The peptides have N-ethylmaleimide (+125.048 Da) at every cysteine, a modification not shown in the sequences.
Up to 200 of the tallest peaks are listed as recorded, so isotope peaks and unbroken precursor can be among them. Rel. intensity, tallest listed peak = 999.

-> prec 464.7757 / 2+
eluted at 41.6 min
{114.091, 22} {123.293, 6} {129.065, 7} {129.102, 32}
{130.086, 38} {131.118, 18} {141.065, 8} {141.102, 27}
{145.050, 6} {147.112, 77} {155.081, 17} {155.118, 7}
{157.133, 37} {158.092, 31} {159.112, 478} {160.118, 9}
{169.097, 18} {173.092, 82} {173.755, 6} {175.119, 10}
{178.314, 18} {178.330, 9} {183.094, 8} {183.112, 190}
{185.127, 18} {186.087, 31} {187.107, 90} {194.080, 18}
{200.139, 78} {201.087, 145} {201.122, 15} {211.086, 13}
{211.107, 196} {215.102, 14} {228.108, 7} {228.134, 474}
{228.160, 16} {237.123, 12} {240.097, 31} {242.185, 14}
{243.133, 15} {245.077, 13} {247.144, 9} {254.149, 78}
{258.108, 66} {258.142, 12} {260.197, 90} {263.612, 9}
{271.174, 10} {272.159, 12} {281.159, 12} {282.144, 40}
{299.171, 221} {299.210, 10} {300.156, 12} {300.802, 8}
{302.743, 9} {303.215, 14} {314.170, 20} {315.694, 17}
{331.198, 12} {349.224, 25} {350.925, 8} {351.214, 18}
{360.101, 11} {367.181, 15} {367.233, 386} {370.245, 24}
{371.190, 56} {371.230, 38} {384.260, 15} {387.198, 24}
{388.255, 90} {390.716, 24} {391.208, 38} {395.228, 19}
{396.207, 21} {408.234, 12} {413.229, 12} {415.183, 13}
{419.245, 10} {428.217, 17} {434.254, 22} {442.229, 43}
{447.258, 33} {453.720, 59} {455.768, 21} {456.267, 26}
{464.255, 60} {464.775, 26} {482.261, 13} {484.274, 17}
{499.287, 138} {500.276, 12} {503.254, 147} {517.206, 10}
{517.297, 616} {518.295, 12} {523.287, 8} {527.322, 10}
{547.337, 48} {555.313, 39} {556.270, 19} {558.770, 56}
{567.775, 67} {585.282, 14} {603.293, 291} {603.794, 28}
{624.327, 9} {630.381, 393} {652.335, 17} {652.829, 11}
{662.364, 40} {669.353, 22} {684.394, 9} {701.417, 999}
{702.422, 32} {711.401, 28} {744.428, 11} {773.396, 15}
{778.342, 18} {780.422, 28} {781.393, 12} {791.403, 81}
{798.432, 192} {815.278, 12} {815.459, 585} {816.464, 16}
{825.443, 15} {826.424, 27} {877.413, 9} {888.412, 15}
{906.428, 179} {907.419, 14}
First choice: LNAIEQLK, high
Elemental formula: C41H73N11O13
Monoisotopic mass: 927.5389 Da
Matched intensity: 58%
Cleavages seen: 7 of 7
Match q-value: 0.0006
Precursor neutral mass: 927.537 Da
Stretches of unproven order: none
Peak assignments: [(147.112, "y1"), (260.197, "y2"), (388.255, "y3"), (517.297, "y4"), (630.381, "y5"), (315.694, "y5²⁺"), (701.417, "y6"), (351.214, "y6²⁺"), (815.459, "y7"), (408.234, "y7²⁺"), (228.134, "b2"), (299.171, "b3"), (669.353, "b6"), (129.102, "y1-H2O"), (130.086, "y1-NH3"), (242.185, "y2-H2O"), (370.245, "y3-H2O"), (371.230, "y3-NH3"), (499.287, "y4-H2O"), (684.394, "y6-NH3"), (798.432, "y7-NH3"), (211.107, "b2-NH3"), (281.159, "b3-H2O"), (282.144, "b3-NH3"), (395.228, "b4-NH3"), (523.287, "b5-H2O"), (652.335, "b6-NH3"), (200.139, "a2"), (271.174, "a3"), (455.768, "p-H2O²⁺"), (456.267, "p-NH3²⁺"), (464.775, "p²⁺"), (157.133, "int(AI-CO)"), (158.092, "int(NA-CO)"), (185.127, "int(AI)"), (186.087, "int(NA)"), (240.097, "int(EQ-H2O)"), (243.133, "int(IE)"), (258.108, "int(EQ)"), (314.170, "int(AIE)"), (371.190, "int(IEQ)"), (442.229, "int(AIEQ)"), (484.274, "int(IEQL)"), (702.422, "y6 M+1"), (816.464, "y7 M+1")]
Looks chimeric with: SVAEVDEDLMRK/3 at m/z 464.56, with b2 187.107, b3 258.142, y2 303.215, y3 434.254, y4 547.337, y5 662.364, y6 791.403, y7 906.428

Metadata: The study covers Yarrowia lipolytica and Rhodotorula toruloides. Experimental condition: strain: IFO0880; material: cells; method: label-free data-dependent acquisition, Orbitrap Fusion Lumos. Enzymatic digestion was performed using trypsin. For these spectra the fragmentation method was HCD.